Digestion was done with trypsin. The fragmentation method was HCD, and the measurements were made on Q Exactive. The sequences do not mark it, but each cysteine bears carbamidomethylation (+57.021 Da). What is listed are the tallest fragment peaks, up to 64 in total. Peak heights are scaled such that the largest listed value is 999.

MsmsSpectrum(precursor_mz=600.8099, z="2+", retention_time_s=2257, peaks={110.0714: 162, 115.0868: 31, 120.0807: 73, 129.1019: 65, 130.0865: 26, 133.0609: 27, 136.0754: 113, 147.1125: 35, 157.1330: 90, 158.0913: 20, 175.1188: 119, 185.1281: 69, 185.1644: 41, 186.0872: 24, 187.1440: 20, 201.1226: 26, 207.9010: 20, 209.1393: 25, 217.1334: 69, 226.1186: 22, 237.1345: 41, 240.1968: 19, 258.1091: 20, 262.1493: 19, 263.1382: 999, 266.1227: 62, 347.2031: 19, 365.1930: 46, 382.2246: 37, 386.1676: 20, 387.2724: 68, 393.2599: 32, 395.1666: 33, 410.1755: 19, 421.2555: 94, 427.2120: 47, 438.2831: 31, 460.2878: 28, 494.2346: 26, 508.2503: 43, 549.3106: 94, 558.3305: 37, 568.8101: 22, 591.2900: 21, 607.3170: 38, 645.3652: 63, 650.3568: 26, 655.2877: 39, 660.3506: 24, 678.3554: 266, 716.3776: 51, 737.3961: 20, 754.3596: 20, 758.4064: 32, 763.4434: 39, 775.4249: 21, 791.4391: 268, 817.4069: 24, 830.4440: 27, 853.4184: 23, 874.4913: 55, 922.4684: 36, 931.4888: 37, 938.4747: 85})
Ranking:
#1 AIVHQELM[Oxidation]PF | 0.99
Backbone bonds with an ion: 6 of 9 | Termini: one end was not made by the enzyme | Residues the ladder does not order: A1-I2, V3-H4, P9-F10
Fragment assignments: y2 = 263.1382, y3 = 410.1755, b2 = 185.1281, b4 = 421.2555, b5 = 549.3106, b6 = 678.3554, b7 = 791.4391, b8 = 938.4747, y7-64 = 853.4184, b6-18 = 660.3506, a2 = 157.1330, a4 = 393.2599, a6 = 650.3568, a7 = 763.4434, parent-64^2 = 568.8101, internal VH-28 = 209.1393, internal VH = 237.1345, internal QE = 258.1091, internal HQ = 266.1227, internal VHQ = 365.1930, internal HQE = 395.1666, internal VHQE = 494.2346, internal HQEL = 508.2503, imm. H = 110.0714, imm. F = 120.0807